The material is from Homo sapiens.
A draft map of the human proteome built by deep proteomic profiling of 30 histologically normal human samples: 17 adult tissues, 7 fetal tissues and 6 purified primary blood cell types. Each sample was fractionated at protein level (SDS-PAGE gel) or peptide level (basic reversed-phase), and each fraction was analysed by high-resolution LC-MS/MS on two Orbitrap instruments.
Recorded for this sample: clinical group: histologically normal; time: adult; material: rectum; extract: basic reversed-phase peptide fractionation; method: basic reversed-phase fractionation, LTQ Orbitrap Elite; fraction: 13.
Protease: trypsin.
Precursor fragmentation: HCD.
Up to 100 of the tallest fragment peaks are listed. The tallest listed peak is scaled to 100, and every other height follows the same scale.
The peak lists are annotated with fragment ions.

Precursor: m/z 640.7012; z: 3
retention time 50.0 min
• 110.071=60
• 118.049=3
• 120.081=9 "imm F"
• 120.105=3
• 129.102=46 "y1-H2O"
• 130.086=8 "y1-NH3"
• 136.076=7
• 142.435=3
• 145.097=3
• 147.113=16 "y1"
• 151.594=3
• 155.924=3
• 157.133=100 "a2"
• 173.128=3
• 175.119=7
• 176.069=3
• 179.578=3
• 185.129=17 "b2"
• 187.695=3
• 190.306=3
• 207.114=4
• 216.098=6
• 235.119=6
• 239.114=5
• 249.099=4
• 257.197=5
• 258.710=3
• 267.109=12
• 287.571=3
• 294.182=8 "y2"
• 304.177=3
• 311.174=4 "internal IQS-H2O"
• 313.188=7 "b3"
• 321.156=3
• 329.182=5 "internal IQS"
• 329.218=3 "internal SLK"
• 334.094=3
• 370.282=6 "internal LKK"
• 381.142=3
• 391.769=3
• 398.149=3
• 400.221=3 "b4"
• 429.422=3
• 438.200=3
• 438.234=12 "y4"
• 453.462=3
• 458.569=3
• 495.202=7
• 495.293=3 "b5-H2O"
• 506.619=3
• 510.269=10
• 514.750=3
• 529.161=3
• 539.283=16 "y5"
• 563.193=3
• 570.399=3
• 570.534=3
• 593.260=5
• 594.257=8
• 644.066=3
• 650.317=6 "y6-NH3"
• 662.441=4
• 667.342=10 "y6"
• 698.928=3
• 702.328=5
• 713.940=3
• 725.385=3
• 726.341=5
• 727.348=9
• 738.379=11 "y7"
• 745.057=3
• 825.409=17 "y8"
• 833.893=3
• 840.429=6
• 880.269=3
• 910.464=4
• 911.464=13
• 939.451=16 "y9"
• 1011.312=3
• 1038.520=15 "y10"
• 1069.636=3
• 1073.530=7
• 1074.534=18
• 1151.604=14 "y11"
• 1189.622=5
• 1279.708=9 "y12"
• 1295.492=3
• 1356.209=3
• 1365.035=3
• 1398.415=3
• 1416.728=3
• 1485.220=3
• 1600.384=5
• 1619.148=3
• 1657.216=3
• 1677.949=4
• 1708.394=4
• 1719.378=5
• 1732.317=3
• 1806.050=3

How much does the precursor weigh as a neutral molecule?
With 1.00728 as the proton mass, (m/z − 1.00728) × 3 = 1919.082 Da.

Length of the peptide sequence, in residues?
Peptide length = 18 residues.

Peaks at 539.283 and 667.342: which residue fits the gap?
A difference of 128.059 is observed; it matches glutamine (Q), residue mass 128.059.

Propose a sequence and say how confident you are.
  AIQSLKKIVNSAQTGSFK - 99%

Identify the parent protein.
ATP synthase F(0) complex subunit g, mitochondrial (ATP5MG, O75964), residues 49 to 66.

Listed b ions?
b2, b3 and b4.